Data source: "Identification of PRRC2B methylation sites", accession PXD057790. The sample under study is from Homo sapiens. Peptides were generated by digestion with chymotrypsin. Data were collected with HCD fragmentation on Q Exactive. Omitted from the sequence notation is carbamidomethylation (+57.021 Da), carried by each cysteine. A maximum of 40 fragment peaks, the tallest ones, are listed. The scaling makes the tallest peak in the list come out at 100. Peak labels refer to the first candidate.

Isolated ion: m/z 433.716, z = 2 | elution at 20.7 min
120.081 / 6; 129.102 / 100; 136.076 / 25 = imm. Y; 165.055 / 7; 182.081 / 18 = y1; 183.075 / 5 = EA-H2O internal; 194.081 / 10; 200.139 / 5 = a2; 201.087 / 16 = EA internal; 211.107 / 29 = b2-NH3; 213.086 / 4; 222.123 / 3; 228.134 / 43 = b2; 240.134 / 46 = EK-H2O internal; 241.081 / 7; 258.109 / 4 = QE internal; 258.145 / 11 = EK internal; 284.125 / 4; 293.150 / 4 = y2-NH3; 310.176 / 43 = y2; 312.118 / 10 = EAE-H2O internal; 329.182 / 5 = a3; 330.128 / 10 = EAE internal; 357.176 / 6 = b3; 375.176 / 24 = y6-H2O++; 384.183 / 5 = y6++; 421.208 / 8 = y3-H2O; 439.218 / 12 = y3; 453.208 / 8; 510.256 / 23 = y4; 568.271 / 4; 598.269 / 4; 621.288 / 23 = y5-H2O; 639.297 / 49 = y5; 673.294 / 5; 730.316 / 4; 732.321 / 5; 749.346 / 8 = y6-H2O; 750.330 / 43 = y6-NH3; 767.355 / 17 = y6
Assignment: VQEAEKY (near certain)
Intensity explained: 74% | Bonds covered: 6 of 6 | Precursor neutral mass: 865.417 Da | Peptide ends: one end was not made by the enzyme